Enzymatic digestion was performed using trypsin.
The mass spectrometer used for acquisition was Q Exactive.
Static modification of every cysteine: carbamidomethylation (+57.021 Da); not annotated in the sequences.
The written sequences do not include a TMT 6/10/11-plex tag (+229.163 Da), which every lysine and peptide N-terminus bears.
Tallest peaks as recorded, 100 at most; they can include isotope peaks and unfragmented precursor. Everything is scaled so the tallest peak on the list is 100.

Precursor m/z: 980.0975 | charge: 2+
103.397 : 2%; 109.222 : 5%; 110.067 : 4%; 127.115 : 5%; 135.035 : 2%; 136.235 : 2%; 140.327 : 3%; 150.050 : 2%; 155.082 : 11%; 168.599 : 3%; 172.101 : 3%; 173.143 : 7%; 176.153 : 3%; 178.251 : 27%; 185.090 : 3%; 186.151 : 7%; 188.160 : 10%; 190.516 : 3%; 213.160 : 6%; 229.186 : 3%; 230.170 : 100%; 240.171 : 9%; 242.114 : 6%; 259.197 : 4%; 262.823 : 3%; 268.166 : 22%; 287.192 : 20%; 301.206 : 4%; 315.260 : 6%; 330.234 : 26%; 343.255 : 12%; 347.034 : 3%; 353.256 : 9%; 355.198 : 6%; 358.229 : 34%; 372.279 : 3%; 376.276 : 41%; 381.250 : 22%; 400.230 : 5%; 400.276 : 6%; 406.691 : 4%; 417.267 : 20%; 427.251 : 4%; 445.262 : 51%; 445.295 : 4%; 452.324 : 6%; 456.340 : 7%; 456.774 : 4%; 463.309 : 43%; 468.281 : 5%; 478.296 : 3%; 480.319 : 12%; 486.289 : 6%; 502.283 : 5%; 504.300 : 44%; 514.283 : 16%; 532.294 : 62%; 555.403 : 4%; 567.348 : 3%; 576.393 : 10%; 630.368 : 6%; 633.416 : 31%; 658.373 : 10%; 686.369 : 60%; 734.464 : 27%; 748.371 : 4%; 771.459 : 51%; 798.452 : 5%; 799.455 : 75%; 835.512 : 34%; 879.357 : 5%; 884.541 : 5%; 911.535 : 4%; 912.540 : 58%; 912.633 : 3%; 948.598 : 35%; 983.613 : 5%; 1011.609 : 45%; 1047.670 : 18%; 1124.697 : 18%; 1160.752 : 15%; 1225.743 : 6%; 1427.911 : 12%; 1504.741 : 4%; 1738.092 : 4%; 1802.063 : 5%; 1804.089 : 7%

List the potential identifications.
{"GASSPGILVLTTGLSK": 0.99}

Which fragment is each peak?
y1 (376.276); y2 (463.309); y3 (576.393); y4 (633.416); y5 (734.464); y6 (835.512); y7 (948.598); y8 (1047.670); y9 (1160.752); y12 (1427.911); b1 (287.192); b2 (358.229); b3 (445.262); b4 (532.294); b6 (686.369); b7 (799.455); b8 (912.540); b9 (1011.609); b10 (1124.697); b11 (1225.743); y2-H2O (445.295); b3-H2O (427.251); b4-H2O (514.283); a1 (259.197); a2 (330.234); a3 (417.267); a4 (504.300); a6 (658.373); a7 (771.459); a8 (884.541); a9 (983.613); internal-PG (155.082); internal-LV (213.160); internal-SPG (242.114); internal-PGI (268.166); internal-SPGI (355.198); internal-PGIL (381.250); internal-PGILV (480.319); cleaved tag (230.170)

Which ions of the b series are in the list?
b1, b2, b3, b4, b6, b7, b8, b9, b10 and b11.

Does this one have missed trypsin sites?
Count: 0.

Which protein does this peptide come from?
Rho guanine nucleotide exchange factor 7 (ARHGEF7, Q14155), residues 390 to 405.